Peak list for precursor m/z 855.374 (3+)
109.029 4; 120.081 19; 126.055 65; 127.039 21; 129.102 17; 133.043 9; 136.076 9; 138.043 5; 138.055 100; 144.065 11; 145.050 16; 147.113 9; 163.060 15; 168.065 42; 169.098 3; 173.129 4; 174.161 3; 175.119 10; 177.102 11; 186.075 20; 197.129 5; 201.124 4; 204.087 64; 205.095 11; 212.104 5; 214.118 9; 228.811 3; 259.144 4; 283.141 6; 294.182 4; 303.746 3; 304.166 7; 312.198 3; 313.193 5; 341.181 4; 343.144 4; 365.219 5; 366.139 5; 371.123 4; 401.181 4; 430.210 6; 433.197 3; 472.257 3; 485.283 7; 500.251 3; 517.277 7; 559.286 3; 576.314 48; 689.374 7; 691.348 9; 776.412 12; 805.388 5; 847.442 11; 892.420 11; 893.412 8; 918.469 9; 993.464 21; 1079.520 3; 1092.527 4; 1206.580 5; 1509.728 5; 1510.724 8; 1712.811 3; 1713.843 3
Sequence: GFVN[Glycan:HexNAc2Hex4]VTSNDPNAFK (0.90)
Modified residues: an N-glycan of composition HexNAc2Hex4 on N4
Theoretical neutral mass: 2563.0960 Da
Cleavages seen: 11 of 13
Species: Drosophila melanogaster
Fragment annotation: [(120.081, "F immonium"), (129.102, "y1-H2O"), (138.055, "oxonium HexNAc fragment"), (144.065, "oxonium HexNAc fragment"), (147.113, "y1"), (168.065, "oxonium HexNAc-2H2O"), (173.129, "int. VT-CO"), (177.102, "a2"), (186.075, "oxonium HexNAc-H2O"), (201.124, "int. VT"), (204.087, "oxonium HexNAc"), (205.095, "b2"), (212.104, "int. PN"), (214.118, "int. VN"), (283.141, "int. PNA"), (294.182, "y2"), (304.166, "b3"), (365.219, "y3"), (366.139, "oxonium HexHexNAc"), (401.181, "b4-NH3"), (430.210, "int. PNAF"), (500.251, "b5-NH3"), (517.277, "b5"), (559.286, "y5-NH3"), (576.314, "y5"), (691.348, "y6"), (805.388, "y7"), (892.420, "y8"), (993.464, "y9"), (1092.527, "y10"), (1206.580, "y11"), (1509.728, "Y0"), (1510.724, "Y0 M+1"), (1712.811, "Y1")]

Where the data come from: The sample was taken from Drosophila melanogaster. The sample: extract: affinity pull-down. The proteins underwent trypsin digestion. Which instrument and fragmentation? Q Exactive and HCD.